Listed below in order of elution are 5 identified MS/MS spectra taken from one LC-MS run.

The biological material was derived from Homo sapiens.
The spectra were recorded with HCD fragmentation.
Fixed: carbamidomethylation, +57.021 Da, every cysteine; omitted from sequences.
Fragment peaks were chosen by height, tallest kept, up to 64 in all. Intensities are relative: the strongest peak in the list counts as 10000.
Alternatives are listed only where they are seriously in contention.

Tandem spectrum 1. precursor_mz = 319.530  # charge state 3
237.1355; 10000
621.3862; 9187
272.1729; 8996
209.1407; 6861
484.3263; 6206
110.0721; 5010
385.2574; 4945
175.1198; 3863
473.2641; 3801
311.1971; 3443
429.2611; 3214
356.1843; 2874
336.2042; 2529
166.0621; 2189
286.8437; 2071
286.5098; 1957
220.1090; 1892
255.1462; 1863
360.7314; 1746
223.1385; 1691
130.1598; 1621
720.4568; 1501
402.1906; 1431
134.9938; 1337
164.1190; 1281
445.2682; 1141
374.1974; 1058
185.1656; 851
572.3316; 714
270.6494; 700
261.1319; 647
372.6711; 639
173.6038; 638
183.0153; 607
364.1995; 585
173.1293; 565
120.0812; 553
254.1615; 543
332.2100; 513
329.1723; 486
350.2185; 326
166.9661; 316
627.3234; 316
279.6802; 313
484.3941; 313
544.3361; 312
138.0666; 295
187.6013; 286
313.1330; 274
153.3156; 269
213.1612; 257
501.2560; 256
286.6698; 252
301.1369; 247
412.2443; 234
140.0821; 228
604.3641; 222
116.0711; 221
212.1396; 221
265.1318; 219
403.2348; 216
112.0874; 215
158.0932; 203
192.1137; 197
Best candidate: VHVHVLPR
Confidence: probable
Other contenders: n/a
Mods: none
Protein: Bis(5'-adenosyl)-triphosphatase (FHIT, P49789)
Protein positions: 95-102
Order not fixed by the main ion series: none
Peak labels: 110.0721 (immonium H) | 112.0874 (immonium R-NH3) | 158.0932 (y1-NH3) | 175.1198 (y1) | 185.1656 (int(VL-CO)) | 209.1407 (a2) | 213.1612 (int(VL)) | 237.1355 (b2) | 254.1615 (y2-H2O) | 255.1462 (y2-NH3) | 272.1729 (y2) | 286.5098 (y7^3) | 286.6698 (b5^2) | 286.8437 (y7^3 13C) | 311.1971 (y5^2) | 336.2042 (b3) | 350.2185 (int(HVL)) | 360.7314 (y6^2) | 374.1974 (int(HVH)) | 385.2574 (y3) | 429.2611 (y7^2) | 445.2682 (a4) | 473.2641 (b4) | 484.3263 (y4) | 544.3361 (a5) | 572.3316 (b5) | 604.3641 (y5-NH3) | 621.3862 (y5) | 720.4568 (y6)

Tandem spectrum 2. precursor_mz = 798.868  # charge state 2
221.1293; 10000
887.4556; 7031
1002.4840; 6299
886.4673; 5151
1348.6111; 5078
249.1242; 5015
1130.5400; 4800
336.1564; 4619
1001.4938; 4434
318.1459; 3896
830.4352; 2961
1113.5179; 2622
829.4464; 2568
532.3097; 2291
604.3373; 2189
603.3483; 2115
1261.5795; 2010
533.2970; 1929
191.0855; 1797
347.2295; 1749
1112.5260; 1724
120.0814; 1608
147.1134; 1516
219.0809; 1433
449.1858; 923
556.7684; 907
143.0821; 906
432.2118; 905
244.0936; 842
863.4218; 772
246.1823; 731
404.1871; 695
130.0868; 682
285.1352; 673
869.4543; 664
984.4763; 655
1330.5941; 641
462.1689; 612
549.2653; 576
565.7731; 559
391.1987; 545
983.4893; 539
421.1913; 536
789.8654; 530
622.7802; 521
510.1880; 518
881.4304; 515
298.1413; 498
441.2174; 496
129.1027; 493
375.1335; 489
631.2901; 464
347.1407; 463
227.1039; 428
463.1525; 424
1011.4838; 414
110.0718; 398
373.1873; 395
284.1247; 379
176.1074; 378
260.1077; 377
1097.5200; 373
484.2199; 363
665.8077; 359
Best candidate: TFSMQ[Deamidated]DGPEAGQTVK
Confidence: probable
Other contenders: TFSMQDGPEAGQ[Deamidated]TVK - outside chance
Same sequence; the site is what is uncertain.
Mods: deamidation on Q5
Protein: Bis(5'-adenosyl)-triphosphatase (FHIT, P49789)
Protein positions: 79-93
Order not fixed by the main ion series: T1-F2, P8-E9, G11-Q12
Peak labels (top candidate): 120.0814 (immonium F) | 129.1027 (y1-H2O) | 130.0868 (y1-NH3) | 147.1134 (y1) | 191.0855 (int(SM-CO)) | 219.0809 (int(SM)) | 221.1293 (a2) | 227.1039 (int(PE)) | 246.1823 (y2) | 249.1242 (b2) | 284.1247 (int(GPE)) | 298.1413 (int(PEA)) | 318.1459 (b3-H2O) | 336.1564 (b3) | 347.2295 (y3) | 449.1858 (b4-H2O) | 463.1525 (int(SMQ[Deamidated]D)) | 532.3097 (y5) | 556.7684 (y11-H2O^2) | 565.7731 (y11^2) | 603.3483 (y6) | 622.7802 (y12-NH3^2) | 631.2901 (y12^2) | 665.8077 (y13-H2O^2) | 789.8654 (prec-H2O^2) | 829.4464 (y8) | 886.4673 (y9) | 983.4893 (y10-H2O) | 984.4763 (y10-NH3) | 1001.4938 (y10) | 1112.5260 (y11-H2O) | 1113.5179 (y11-NH3) | 1130.5400 (y11) | 1261.5795 (y12) | 1330.5941 (y13-H2O) | 1348.6111 (y13)

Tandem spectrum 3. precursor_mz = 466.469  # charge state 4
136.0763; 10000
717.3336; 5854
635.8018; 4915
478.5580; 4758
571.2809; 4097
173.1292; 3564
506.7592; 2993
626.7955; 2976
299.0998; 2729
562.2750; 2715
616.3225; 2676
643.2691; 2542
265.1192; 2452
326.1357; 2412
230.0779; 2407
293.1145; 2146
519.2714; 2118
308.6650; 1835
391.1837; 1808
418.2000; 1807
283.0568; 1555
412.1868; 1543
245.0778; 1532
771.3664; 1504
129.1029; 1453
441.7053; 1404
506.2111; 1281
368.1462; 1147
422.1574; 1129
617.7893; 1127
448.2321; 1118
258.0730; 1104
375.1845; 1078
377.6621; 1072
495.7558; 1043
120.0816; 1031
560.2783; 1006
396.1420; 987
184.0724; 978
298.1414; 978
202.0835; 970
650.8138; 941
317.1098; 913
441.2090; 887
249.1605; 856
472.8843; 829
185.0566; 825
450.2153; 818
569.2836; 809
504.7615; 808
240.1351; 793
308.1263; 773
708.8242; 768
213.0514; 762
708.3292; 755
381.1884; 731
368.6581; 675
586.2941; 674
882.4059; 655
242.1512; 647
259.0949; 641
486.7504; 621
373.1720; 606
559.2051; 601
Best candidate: NDSIYEELQKHDKED
Confidence: secure
Other contenders: n/a
Mods: none
Protein: Bis(5'-adenosyl)-triphosphatase (FHIT, P49789)
Protein positions: 110-124
Order not fixed by the main ion series: N1-D2, K13-D15
Peak labels: 136.0763 (immonium Y) | 202.0835 (a2) | 213.0514 (b2-NH3) | 230.0779 (b2) | 242.1512 (int(LQ)) | 245.0778 (y2-H2O) | 259.0949 (int(EE)) | 265.1192 (int(YE-CO)) | 293.1145 (int(YE)) | 299.0998 (b3-H2O) | 317.1098 (b3) | 373.1720 (y3-H2O) | 381.1884 (y9^3) | 391.1837 (y3) | 412.1868 (b4-H2O) | 422.1574 (int(YEE)) | 441.2090 (y7-H2O^2) | 441.7053 (y7-NH3^2) | 450.2153 (y7^2) | 478.5580 (y11^3) | 506.2111 (y4) | 506.7592 (y8^2) | 562.2750 (y9-H2O^2) | 571.2809 (y9^2) | 626.7955 (y10-H2O^2) | 635.8018 (y10^2) | 643.2691 (y5) | 708.3292 (y11-H2O^2) | 708.8242 (y11-NH3^2) | 717.3336 (y11^2) | 771.3664 (y6) | 882.4059 (y7-NH3)

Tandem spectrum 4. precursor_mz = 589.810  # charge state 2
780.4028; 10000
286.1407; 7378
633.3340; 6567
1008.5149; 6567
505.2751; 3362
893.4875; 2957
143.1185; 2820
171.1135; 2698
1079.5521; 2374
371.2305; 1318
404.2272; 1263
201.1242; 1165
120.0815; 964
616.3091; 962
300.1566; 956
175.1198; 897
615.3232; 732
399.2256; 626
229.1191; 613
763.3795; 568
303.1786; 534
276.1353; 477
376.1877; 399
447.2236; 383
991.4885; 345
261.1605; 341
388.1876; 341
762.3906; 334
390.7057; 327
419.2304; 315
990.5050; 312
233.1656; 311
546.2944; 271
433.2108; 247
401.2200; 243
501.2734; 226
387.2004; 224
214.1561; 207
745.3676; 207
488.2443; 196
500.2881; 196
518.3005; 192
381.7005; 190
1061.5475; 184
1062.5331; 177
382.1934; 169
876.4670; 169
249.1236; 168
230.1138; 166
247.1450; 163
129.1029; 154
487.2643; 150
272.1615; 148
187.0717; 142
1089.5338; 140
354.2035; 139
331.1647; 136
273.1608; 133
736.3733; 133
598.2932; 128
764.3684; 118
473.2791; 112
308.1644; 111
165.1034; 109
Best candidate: VADLFQTTQR
Confidence: probable
Other contenders: n/a
Mods: none
Protein: Bis(5'-adenosyl)-triphosphatase (FHIT, P49789)
Protein positions: 55-64
Order not fixed by the main ion series: none
Peak labels: 120.0815 (immonium F) | 143.1185 (a2) | 171.1135 (b2) | 175.1198 (y1) | 187.0717 (int(AD)) | 201.1242 (int(DL-CO)) | 229.1191 (int(DL)) | 230.1138 (int(QT)) | 233.1656 (int(LF-CO)) | 261.1605 (int(LF)) | 276.1353 (int(FQ)) | 286.1407 (b3) | 300.1566 (int(ADL)) | 303.1786 (y2) | 308.1644 (y5-H2O^2) | 331.1647 (int(QTT)) | 371.2305 (a4) | 376.1877 (int(DLF)) | 381.7005 (y6-H2O^2) | 382.1934 (y6-NH3^2) | 387.2004 (y3-NH3) | 390.7057 (y6^2) | 399.2256 (b4) | 404.2272 (y3) | 447.2236 (int(ADLF)) | 487.2643 (y4-H2O) | 488.2443 (y4-NH3) | 505.2751 (y4) | 518.3005 (a5) | 546.2944 (b5) | 615.3232 (y5-H2O) | 616.3091 (y5-NH3) | 633.3340 (y5) | 762.3906 (y6-H2O) | 763.3795 (y6-NH3) | 780.4028 (y6) | 876.4670 (y7-NH3) | 893.4875 (y7) | 990.5050 (y8-H2O) | 991.4885 (y8-NH3) | 1008.5149 (y8) | 1061.5475 (y9-H2O) | 1062.5331 (y9-NH3) | 1079.5521 (y9)

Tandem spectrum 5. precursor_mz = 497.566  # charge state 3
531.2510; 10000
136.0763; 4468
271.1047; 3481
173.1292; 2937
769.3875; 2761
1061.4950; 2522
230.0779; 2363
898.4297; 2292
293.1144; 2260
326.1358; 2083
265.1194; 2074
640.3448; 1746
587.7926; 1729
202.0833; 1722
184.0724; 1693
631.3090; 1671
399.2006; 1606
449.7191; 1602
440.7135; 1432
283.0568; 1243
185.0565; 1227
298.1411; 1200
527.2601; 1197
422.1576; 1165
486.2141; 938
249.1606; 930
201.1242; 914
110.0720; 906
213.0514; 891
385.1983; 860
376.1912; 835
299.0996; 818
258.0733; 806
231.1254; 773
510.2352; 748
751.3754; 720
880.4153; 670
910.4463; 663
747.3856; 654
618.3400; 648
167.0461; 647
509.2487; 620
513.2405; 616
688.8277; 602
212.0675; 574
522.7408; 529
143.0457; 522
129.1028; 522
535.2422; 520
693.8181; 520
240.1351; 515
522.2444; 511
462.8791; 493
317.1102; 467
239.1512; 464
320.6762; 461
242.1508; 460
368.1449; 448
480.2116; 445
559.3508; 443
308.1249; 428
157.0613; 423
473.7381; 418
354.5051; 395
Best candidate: NDSIYEELQKHD
Confidence: secure
Other contenders: n/a
Mods: none
Protein: Bis(5'-adenosyl)-triphosphatase (FHIT, P49789)
Protein positions: 110-121
Order not fixed by the main ion series: H11-D12
Peak labels: 110.0720 (immonium H) | 136.0763 (immonium Y) | 173.1292 (int(SI-CO)) | 201.1242 (int(SI)) | 202.0833 (a2) | 212.0675 (b2-H2O) | 213.0514 (b2-NH3) | 230.0779 (b2) | 242.1508 (int(LQ)) | 265.1194 (int(YE-CO)) | 271.1047 (y2) | 293.1144 (int(YE)) | 299.0996 (b3-H2O) | 317.1102 (b3) | 320.6762 (y5^2) | 376.1912 (y6-H2O^2) | 385.1983 (y6^2) | 399.2006 (y3) | 422.1576 (int(YEE)) | 440.7135 (y7-H2O^2) | 449.7191 (y7^2) | 509.2487 (y4-H2O) | 510.2352 (y4-NH3) | 522.2444 (y8-H2O^2) | 522.7408 (y8-NH3^2) | 527.2601 (y4) | 531.2510 (y8^2) | 535.2422 (int(IYEE)) | 587.7926 (y9^2) | 631.3090 (y10^2) | 640.3448 (y5) | 688.8277 (y11^2) | 751.3754 (y6-H2O) | 769.3875 (y6) | 880.4153 (y7-H2O) | 898.4297 (y7) | 1061.4950 (y8)